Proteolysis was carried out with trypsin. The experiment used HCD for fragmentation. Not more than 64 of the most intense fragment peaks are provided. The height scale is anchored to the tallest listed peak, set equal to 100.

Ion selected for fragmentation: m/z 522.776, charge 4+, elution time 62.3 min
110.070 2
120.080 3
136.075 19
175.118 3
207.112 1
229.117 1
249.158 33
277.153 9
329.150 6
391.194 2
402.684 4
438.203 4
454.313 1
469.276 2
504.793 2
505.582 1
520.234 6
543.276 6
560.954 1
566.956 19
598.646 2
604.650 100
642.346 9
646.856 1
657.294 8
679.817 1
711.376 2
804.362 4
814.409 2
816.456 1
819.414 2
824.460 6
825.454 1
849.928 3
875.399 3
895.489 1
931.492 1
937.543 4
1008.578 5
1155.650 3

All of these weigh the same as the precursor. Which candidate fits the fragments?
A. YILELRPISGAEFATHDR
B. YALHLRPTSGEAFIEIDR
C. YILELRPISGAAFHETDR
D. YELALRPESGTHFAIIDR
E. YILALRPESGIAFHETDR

E, sequence YILALRPESGIAFHETDR.

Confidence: almost certain
What each peak is: 110.07 [H immonium] | 120.08 [F immonium] | 136.08 [Y immonium] | 175.12 [y1] | 249.16 [a2] | 277.15 [b2] | 329.15 [y5(2+)] | 391.19 [y3] | 402.68 [y6(2+)] | 438.20 [y7(2+)] | 454.31 [internal-LALR] | 505.58 [y13(3+)] | 520.23 [y4] | 543.28 [y14(3+)] | 566.96 [y15(3+)] | 604.65 [y16(3+)] | 642.35 [y17(3+)] | 657.29 [y5] | 679.82 [y12(2+)] | 804.36 [y6] | 814.41 [y14(2+)] | 849.93 [y15(2+)] | 875.40 [y7]